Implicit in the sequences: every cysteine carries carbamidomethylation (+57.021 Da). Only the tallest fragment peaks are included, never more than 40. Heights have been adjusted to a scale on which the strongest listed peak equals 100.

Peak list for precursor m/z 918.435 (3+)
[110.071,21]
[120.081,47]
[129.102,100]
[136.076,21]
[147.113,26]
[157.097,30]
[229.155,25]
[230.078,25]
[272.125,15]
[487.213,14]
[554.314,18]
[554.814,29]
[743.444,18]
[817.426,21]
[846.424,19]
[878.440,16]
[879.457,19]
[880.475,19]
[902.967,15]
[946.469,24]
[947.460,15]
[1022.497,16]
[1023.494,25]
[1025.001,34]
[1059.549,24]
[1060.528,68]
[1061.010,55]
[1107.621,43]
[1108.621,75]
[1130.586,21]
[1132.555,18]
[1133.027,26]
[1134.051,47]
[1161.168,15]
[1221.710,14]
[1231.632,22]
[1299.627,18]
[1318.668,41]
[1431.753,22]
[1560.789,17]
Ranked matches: {"GVDNTFADELMELSTAIEHQEYIK": 0.99}
Theoretical neutral mass: 2752.2902 Da; Backbone bonds with an ion: 16 of 23; Source protein: Complement component 1 Q subcomponent-binding protein, mitochondrial (c1qbp, A0A2U9B913); Residues: 253-276; Protein's organism: Scophthalmus maximus; Residues whose order the peaks leave open: G1-V2, N4-T5, D8-E9, H19-I23
Fragment ions:
immonium H	110.07
immonium F	120.08
a2	129.10
immonium Y	136.08
y1	147.11
b2	157.10
DN internal	230.08
b3	272.13
b5	487.21
y6	817.43
y14^2+	846.42
y15^2+	902.97
y7	946.47
y17^2+	1025.00
y8	1059.55
y18^2+	1060.53
y9	1130.59
y19^2+	1134.05
y10	1231.63
y11	1318.67
y12	1431.75
y13	1560.79

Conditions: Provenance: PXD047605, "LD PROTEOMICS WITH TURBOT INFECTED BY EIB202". The sample material stems from Scophthalmus maximus. The sample: material: liver lipid droplets; time: 48 hours post-injection; treatment: PBS injection (control). Digestion of the proteins employed trypsin. MS/MS on Q Exactive HF, fragmentation by HCD.